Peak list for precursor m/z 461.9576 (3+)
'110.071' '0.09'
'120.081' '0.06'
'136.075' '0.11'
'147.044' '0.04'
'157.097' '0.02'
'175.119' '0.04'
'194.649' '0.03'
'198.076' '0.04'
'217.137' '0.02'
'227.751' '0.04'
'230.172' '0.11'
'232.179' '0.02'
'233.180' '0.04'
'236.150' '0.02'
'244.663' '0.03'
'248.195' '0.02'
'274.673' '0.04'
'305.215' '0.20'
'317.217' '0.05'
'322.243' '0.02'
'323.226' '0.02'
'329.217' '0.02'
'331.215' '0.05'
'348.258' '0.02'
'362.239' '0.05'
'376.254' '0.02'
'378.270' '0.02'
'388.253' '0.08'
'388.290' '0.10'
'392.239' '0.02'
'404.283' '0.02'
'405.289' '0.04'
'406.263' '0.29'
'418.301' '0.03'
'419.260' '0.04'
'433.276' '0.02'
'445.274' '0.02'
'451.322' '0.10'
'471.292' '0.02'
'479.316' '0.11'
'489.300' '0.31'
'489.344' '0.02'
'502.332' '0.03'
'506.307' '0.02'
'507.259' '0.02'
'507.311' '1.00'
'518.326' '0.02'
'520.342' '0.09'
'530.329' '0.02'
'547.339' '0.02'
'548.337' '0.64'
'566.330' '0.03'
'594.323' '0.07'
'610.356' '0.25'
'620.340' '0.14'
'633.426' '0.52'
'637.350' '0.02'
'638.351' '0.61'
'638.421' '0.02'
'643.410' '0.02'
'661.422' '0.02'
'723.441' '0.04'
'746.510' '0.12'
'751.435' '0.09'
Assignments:
tag ion: 305.22
y3 2+: 317.22
a1: 378.27
b1: 406.26
y1: 451.32
a2: 479.32
b2-H2O: 489.30
y2-H2O: 502.33
b2: 507.31
y2: 520.34
a3: 610.36
b3-H2O: 620.34
y3: 633.43
b3: 638.35
a4: 723.44
y4: 746.51
b4: 751.44
ID: [TMTpro]-TTMLLS[Dehydrated]K[TMTpro]
Certainty: fairly high
Calculated monoisotopic mass: 1382.8453 Da | Error: +4.1 ppm | Bonds covered: 6 of 6 | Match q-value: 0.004 | Protein match: Dynactin subunit 3 (DCTN3, O75935) | Stretches of unproven order: none

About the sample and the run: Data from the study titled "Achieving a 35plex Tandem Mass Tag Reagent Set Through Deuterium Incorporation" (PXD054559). The sample under study is from Homo sapiens. The sample: material: cells. Peptides were generated by digestion with trypsin. For these spectra the fragmentation method was HCD.